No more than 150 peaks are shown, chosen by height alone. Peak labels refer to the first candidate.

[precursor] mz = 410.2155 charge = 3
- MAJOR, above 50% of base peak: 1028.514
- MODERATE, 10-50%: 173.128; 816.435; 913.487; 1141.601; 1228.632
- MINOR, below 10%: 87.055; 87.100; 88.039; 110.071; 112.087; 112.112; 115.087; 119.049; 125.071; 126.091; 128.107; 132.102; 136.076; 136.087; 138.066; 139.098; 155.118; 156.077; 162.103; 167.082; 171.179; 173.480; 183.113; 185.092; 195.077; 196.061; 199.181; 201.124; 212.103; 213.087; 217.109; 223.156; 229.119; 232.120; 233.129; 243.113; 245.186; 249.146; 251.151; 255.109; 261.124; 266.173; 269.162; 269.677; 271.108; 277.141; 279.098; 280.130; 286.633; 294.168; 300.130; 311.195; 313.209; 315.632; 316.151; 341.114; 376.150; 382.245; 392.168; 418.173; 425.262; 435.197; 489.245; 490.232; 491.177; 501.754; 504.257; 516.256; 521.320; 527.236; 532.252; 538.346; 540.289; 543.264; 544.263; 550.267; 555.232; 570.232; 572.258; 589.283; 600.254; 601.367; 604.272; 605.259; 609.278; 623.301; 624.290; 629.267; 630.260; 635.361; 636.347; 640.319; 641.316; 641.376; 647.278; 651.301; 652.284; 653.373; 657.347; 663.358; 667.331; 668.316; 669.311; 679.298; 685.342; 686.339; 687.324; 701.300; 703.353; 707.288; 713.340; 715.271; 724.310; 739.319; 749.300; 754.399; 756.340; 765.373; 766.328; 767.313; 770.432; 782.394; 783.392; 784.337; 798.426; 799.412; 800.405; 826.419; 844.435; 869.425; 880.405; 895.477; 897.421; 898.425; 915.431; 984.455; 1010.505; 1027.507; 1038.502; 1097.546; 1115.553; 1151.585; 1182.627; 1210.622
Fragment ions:
imm D	88.039
imm H	110.071
imm R-NH3	112.087
y1	132.102
imm Y	136.076
a2	173.128
b2-H2O	183.113
internal DP-CO	185.092
b2	201.124
internal DP	213.087
internal HL-CO	223.156
internal LD	229.119
internal PY-CO	233.129
y2	245.186
internal HL	251.151
internal PY	261.124
internal RH-CO	266.173
y4++	269.677
internal YD	279.098
internal RH	294.168
b3	316.151
internal DPY	376.150
y3	382.245
internal YDR	435.197
internal DPYD	491.177
y4-NH3	521.320
internal PYDR	532.252
y4	538.346
internal YDRH	572.258
y5-H2O	635.361
y5-NH3	636.347
y5	653.373
internal PYDRH	669.311
internal PYDRHL	782.394
internal PYDRHL iso1	783.392
y6-H2O	798.426
y6-NH3	799.412
y6	816.435
y7-H2O	895.477
y7	913.487
b8	984.455
y8-H2O	1010.505
y8	1028.514
b9	1097.546
y9	1141.601
parent	1228.632
Potential peptides:
  SLDPYDRHLL (0.99)
Chemical formula: C55H85N15O17
Mass error: -0.1 ppm
Matched intensity: 79%
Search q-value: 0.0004
Protein: RNA-binding protein 4 (RBM4, Q9BWF3)
Position in protein: 268-277
Observed mass: 1227.625 Da
Residues whose order the peaks leave open: none

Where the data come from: The analysed material came from Homo sapiens. The sample: run type: fraction series; strain: SK-N-MC expressing HLA-A*02:01; material: cells; health: Ewing sarcoma; treatment: untreated; extract: HLA class I peptides (bb7.2 immunoprecipitation); fraction: 2. Take into account that no protease digestion was applied to these peptides. These spectra were measured on Orbitrap Fusion.